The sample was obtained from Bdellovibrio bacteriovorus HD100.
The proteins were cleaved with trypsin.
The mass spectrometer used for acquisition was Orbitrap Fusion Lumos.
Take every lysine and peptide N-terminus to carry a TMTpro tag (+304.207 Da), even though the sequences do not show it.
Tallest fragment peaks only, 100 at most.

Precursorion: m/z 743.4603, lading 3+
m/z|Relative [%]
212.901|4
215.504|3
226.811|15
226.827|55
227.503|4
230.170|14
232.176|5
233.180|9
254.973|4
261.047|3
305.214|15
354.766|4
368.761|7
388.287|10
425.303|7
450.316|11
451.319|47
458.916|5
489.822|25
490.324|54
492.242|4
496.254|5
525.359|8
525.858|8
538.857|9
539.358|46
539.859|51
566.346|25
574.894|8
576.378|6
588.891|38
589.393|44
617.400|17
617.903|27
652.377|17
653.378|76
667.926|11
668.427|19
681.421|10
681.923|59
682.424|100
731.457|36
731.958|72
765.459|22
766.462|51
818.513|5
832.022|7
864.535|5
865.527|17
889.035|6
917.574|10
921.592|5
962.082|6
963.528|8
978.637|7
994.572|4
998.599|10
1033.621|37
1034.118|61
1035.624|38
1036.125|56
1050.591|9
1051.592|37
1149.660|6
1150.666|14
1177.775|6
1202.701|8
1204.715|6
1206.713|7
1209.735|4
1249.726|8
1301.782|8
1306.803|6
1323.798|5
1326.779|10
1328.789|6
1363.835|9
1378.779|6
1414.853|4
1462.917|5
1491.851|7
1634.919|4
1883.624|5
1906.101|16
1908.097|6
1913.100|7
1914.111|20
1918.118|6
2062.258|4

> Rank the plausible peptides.
#1 KIEVVGEVISDK, probability 0.99

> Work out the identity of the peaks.
451.319: y1; 566.346: y2; 653.378: y3; 766.462: y4; 865.527: y5; 994.572: y6; 1051.592: y7; 1150.666: y8; 1249.726: y9; 1378.779: y10; 1491.851: y11; 490.324: b3(2+); 539.859: b4(2+); 1177.775: b5; 589.393: b5(2+); 617.903: b6(2+); 1363.835: b7; 682.424: b7(2+); 1462.917: b8; 731.958: b8(2+); 832.022: b10(2+); 305.214: intact tag

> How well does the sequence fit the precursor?
Against the calculated m/z of 743.4609, the error is -0.8 ppm.

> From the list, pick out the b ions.
b3, b4, b5, b6, b7, b8 and b10.

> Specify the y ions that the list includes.
y1, y2, y3, y4, y5, y6, y7, y8, y9, y10 and y11.